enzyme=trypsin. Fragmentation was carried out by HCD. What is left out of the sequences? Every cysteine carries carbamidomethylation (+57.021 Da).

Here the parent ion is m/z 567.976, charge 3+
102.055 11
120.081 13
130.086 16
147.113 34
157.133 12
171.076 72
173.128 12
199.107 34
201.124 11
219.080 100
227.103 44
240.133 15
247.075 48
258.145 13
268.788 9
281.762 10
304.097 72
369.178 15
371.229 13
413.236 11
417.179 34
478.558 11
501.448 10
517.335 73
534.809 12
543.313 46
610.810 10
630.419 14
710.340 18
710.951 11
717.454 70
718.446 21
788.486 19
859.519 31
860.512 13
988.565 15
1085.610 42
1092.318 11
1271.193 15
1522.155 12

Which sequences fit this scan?
#1 DMGLVTPEAASLGTVIK (99%)

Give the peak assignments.
219.080: a2, 517.335: y5, 304.097: b3, 717.454: y7, 247.075: b2, 543.313: y11²⁺, 227.103: internal-PE, 1085.610: y11, 417.179: b4, 199.107: internal-TP, 147.113: y1, 859.519: y9, 788.486: y8, 130.086: y1-NH3, 988.565: y10, 240.133: internal-SLG-H2O, 369.178: internal-PEAA, 630.419: y6, 371.229: internal-GLVT, 258.145: internal-SLG, 534.809: y11-NH3²⁺, 173.128: internal-VT-CO, 102.055: immonium E, 201.124: internal-VT

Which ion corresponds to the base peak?
That peak, m/z 219.080, is a2: the first 2 residues (DM), charge 1+, minus CO.

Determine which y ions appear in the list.
y1, y5, y6, y7, y8, y9, y10 and y11.

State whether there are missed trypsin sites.
No site was missed.